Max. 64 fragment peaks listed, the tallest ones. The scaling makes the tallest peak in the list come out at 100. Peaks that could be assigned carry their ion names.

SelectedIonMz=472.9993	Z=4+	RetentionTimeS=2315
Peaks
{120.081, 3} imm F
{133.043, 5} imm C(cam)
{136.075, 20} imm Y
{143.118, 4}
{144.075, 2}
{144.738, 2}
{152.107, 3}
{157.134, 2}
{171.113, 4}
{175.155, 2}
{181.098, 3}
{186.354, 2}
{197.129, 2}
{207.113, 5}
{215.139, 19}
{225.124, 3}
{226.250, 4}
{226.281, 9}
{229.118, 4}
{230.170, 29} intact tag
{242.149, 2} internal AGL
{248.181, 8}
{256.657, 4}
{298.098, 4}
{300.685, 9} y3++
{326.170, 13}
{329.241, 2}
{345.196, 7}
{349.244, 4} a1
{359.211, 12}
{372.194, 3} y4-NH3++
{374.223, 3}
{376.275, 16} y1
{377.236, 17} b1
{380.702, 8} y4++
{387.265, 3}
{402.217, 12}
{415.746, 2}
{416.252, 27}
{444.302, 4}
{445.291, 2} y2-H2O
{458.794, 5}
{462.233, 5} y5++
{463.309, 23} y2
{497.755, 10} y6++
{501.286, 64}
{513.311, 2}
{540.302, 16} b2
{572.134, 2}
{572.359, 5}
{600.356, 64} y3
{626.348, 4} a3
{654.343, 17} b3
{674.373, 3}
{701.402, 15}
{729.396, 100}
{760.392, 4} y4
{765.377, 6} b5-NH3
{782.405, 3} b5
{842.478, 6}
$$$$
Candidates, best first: {"[TMT6plex]-FYNAGLAYC[Carbamidomethyl]HSK[TMT6plex]": 0.99}
Modified residues: a TMT 6/10/11-plex tag on the N-terminus, carbamidomethylation on C9 and a TMT 6/10/11-plex tag on K12
Molecular formula: C81[13C]8H131N19[15N]2O22S
Monoisotopic mass: 1887.9707 Da
Share of listed intensity explained: 42%
Backbone bonds with an ion: 10 of 11
From protein: Retinol dehydrogenase 11 (RDH11, Q8TC12)
Protein's organism: Homo sapiens
Order not shown by the fragments: A4-G5

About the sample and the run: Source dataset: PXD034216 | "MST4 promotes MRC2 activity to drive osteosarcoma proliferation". This one is from Homo sapiens. Experimental condition: strain: SaOS-2; material: osteosarcoma cells; tmt mix: MST4 overexpression and empty vector control, three replicates each. Digested with trypsin. For these measurements the instrument was Orbitrap Fusion and fragmentation was done by HCD.